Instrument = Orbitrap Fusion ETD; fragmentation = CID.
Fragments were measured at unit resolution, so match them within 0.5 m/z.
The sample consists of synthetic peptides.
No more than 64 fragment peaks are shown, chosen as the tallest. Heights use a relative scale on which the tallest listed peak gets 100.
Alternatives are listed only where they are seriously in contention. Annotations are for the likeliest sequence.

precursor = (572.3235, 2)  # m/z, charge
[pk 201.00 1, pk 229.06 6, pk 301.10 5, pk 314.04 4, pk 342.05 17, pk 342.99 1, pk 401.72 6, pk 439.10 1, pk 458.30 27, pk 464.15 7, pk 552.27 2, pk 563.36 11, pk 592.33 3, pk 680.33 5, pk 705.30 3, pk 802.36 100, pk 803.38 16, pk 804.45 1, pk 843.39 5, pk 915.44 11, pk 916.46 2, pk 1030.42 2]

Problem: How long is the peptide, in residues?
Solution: The peptide is 10 residues long.

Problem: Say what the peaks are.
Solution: y_3 301.10; y_4 464.15; y_5 592.33; y_6 705.30; y_7 802.36; y_7++ 401.72; y_8 915.44; y_8++ 458.30; b_2 229.06; b_3 342.05; b_4 439.10; b_5 552.27; b_6 680.33; b_7 843.39; a_2 201.00; a_3 314.04; precursor-H2O++ 563.36; y_7 iso1 803.38; y_8 iso1 916.46

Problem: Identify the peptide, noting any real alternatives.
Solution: IDIPLQYPGK
Confidence: almost certain, 99%